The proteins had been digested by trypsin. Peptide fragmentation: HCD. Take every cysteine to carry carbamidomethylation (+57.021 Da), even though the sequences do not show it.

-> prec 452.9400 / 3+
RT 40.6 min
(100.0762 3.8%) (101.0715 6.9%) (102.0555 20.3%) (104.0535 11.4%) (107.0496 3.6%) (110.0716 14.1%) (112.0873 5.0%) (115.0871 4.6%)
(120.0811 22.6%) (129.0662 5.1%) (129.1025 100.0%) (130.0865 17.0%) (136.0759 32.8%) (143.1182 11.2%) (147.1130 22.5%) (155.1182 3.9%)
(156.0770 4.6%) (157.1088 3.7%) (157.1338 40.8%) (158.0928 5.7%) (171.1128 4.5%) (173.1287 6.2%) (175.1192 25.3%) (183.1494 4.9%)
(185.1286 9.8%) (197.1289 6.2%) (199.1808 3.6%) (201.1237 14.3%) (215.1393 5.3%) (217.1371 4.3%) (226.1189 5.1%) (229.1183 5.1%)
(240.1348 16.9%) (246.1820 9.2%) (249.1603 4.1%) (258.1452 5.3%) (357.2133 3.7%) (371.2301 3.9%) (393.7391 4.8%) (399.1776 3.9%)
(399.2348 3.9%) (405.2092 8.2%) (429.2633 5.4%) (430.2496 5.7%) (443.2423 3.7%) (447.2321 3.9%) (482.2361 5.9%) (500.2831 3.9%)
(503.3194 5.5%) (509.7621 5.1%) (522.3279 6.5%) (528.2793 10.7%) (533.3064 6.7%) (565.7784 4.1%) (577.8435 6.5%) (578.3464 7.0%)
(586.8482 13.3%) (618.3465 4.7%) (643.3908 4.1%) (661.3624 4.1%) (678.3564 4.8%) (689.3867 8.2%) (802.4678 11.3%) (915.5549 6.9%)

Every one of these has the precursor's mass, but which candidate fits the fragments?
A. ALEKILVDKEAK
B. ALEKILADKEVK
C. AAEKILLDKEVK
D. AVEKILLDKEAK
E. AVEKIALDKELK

ALEKILADKEVK, listed as B.

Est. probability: 99%
Interpreted peaks: y1 at 147.1130, y2 at 246.1820, y4 at 503.3194, y5 at 618.3465, y6 at 689.3867, y7 at 802.4678, y8 at 915.5549, y9²⁺ at 522.3279, y10²⁺ at 586.8482, y11²⁺ at 643.3908, y11³⁺ at 429.2633, b2 at 185.1286, y1-H2O at 129.1025, y1-NH3 at 130.0865, y3-H2O at 357.2133, y10-H2O²⁺ at 577.8435, a2 at 157.1338, int(LEK) at 371.2301, imm(E) at 102.0555, y10-H2O²⁺ M+1 at 578.3464